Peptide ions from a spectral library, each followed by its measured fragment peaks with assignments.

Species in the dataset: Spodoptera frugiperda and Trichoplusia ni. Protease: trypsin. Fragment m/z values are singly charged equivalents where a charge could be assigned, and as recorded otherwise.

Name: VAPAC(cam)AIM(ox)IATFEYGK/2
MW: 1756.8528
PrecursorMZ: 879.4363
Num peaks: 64
110.072 484
120.081 645 imm(F)
129.102 508 y1-18
130.086 240 y1-17
133.043 340 imm(C(cam))
136.076 520 imm(Y)
141.102 829
143.118 298 a2
146.060 182
147.113 438 y1
169.097 925
169.134 406
171.113 278 b2
173.129 143
174.055 185
175.119 487
183.113 174
186.124 318 y2-18
197.128 329
199.180 157
200.140 143
201.124 151
204.134 620 y2
216.098 191
228.134 877
232.075 382
240.134 212 int(APA)
261.126 156
268.166 236 b3
301.130 206
309.156 393
325.187 309
329.129 999 int(PAC(cam))
332.164 227 int(AIM(ox))
341.218 244
345.158 251 int(C(cam)AI)
367.197 731 y3
372.169 159
400.165 935 int(APAC(cam))
402.246 188
478.230 148 y4-18
485.257 144
496.241 335 y4
513.249 301 int(PAC(cam)AI)
596.288 158
629.373 254
643.311 301 y5
660.283 219 int(PAC(cam)AIM(ox))
670.372 160
744.360 542 y6
815.379 569
902.507 459
928.475 444 y8
1011.515 542 y9-64
1050.494 150
1075.512 481 y9
1092.581 253
1124.598 358 y10-64
1188.596 219 y10
1195.647 150
1259.640 197 y11
1288.685 176
1355.666 162 y12-64
1419.664 177 y12
P(correct): 99%

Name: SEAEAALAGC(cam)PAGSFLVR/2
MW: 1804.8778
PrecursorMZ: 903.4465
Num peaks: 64
159.077 34
173.092 36 int(EA-28)
175.119 269 y1
183.076 37 int(EA-18)
185.129 44 int(AL)
189.087 60 a2
199.071 46 b2-18
201.087 243 int(EA)
207.113 33
217.082 254 b2
226.119 50 int(PAG)
227.103 42
243.097 37
256.164 81 int(AAL)
270.108 126 b3-18
272.124 314 int(AEA)
274.188 53 y2
288.119 268 b3
312.119 40
314.134 35
341.146 93
343.161 96 int(AEAA)
359.156 70
367.198 33
381.139 35
383.155 42
385.171 33
387.271 41 y3
399.150 116 b4-18
412.182 48
417.162 88 b4
443.176 64
452.174 66
468.208 41
470.188 210 b5-18
488.199 99 b5
514.211 69
523.209 35
534.341 35 y4
541.224 185 b6-18
559.235 132 b6
567.278 44
573.303 34 int(PAGSFL)
616.335 42
654.307 47 b7-18
672.310 40
678.393 61 y6
775.384 72
829.460 47 y8-17
846.483 581 y8
888.469 136
959.507 113
1006.513 201 y9
1010.517 67
1030.541 38
1046.517 38 y10-17
1063.535 999 y10
1113.583 55
1126.552 45
1134.572 850 y11
1170.604 62
1247.656 435 y12
1318.694 249 y13
1389.729 114 y14
P(correct): 99%

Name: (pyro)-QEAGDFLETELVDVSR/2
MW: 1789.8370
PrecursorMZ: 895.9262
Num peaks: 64
110.071 38
120.081 298 imm(F)
129.066 47 int(AG)
129.102 74
136.076 140
147.113 61
158.092 38 y1-17
166.086 129
175.119 250 y1
185.165 39 int(LV-28)
186.124 43
187.144 101
201.124 50
213.087 35 a2
213.160 68 int(LV)
214.119 44
214.155 40
215.139 52 int(LE-28)
225.124 45 int(LE-18)
233.164 81 int(FL-28)
241.082 44 b2
242.150 238
243.132 50 int(LE)
244.093 691 int(AGD)
245.125 66 y2-17
261.161 69 int(FL)
262.151 275 y2
278.114 586
284.125 81 a3
294.109 43 b3-18
312.119 285 b3
320.125 51 int(GDF)
327.203 38
341.217 72
344.183 42 int(LET)
355.234 53
361.219 378 y3
369.140 156 b4
377.182 444
389.218 67
390.200 76 int(FLE)
391.154 46
438.162 62
445.246 81
466.156 86 b5-18
473.234 43
476.246 407 y4
484.167 999 b5
490.268 78
549.303 96
575.313 175 y5
601.296 53
603.243 77 a6
613.225 43 b6-18
618.327 43
631.234 269 b6
688.400 225 y6
744.316 75 b7
817.442 153 y7
918.489 529 y8
1029.520 156 y9-18
1047.531 608 y9
1160.615 383 y10
1307.681 139 y11
P(correct): 99%

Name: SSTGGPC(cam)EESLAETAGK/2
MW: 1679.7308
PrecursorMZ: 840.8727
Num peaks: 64
110.072 283
115.087 113
120.081 69
127.087 99 int(GP-28)
129.066 105 int(AG)
129.102 201 y1-18
130.087 65 y1-17
133.043 132 imm(C(cam))
147.076 80 a2
147.113 166 y1
155.082 81 int(GP)
157.061 57 b2-18
158.092 68
159.076 81 int(TG)
171.076 61
174.066 104
175.119 191
186.124 115 y2-18
204.134 472 y2
212.103 72 int(GGP)
216.098 89 int(TGG)
230.095 120
232.141 91
239.114 95
240.098 76
258.088 242
258.111 68 b3-18
275.171 390 y3
284.121 85
315.109 68
330.181 99
354.140 102
372.151 60 b5-18
376.219 502 y4
385.245 68
387.133 190 int(PC(cam)E)
442.266 69
476.192 87
487.254 76 y5-18
505.262 263 y5
516.176 201 int(PC(cam)EE)
576.299 409 y6
590.289 94
689.380 192 y7
749.396 76
776.417 419 y8
796.376 91
803.400 75
822.392 116
823.382 168
905.458 439 y9
980.519 102
987.427 100
1016.493 68 y10-18
1034.499 408 y10
1120.482 77
1176.532 58 y11-18
1177.512 58 y11-17
1194.532 324 y11
1273.574 154 y12-18
1291.583 999 y12
1348.611 127 y13
1405.631 136 y14
1488.662 63 y15-18
P(correct): 99%